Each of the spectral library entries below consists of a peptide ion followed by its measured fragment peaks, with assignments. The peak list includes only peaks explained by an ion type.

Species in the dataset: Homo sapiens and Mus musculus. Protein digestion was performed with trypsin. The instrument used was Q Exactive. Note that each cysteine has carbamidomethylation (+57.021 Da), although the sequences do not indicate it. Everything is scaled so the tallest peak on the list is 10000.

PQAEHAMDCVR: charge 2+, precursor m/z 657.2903
110.071;1438 [immonium H]
112.087;1013 [immonium R-NH3]
158.092;734 [y1-NH3]
175.119;7696 [y1]
198.123;2625 [a2]
226.118;10000 [b2]
297.155;4578 [b3]
338.145;881 [AEH internal]
398.203;825 [a4]
426.197;2958 [b4]
434.217;4443 [y3]
444.693;2796 [y7²⁺]
535.262;814 [a5]
544.733;2669 [y9²⁺]
549.244;1398 [y4]
563.255;1709 [b5]
608.761;1802 [y10²⁺]
634.293;1363 [b6]
648.282;2429 [precursor-H2O²⁺]
648.778;4270 [precursor-NH3²⁺]
680.284;3639 [y5]
751.320;7034 [y6]
880.358;940 [b8]
888.379;7905 [y7]
1017.421;4223 [y8]
1088.458;8547 [y9]
1111.459;904 [a10]
1139.456;1254 [b10]
1216.511;759 [y10]
Posterior probability: 99%